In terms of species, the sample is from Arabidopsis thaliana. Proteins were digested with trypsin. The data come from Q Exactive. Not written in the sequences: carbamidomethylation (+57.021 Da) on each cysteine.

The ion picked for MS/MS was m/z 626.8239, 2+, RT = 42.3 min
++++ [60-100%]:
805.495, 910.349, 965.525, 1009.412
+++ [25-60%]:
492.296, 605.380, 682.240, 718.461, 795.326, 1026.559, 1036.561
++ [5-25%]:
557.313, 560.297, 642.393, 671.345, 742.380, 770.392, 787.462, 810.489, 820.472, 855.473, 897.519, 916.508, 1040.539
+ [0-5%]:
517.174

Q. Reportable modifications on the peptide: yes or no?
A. Modifications to report: none.

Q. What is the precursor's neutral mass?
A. 1251.633 Da. Working: subtract the proton mass 1.00728 from the m/z, then multiply by 2.

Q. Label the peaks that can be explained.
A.
ion	m/z
y7	805.495
y8	965.525
y5	605.380
y4	492.296
y9	1036.561
y6	718.461
b5-18	517.174

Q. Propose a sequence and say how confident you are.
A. DTACSILGLFR
Probability correct: 0.99
Other contenders: none found

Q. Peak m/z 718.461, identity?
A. m/z 718.461 is due to y6, that is, the last 6 residues (ILGLFR), charge 1+.

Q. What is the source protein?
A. MEE50 (At4g00231, A0A178V4E4), residues 259 to 269.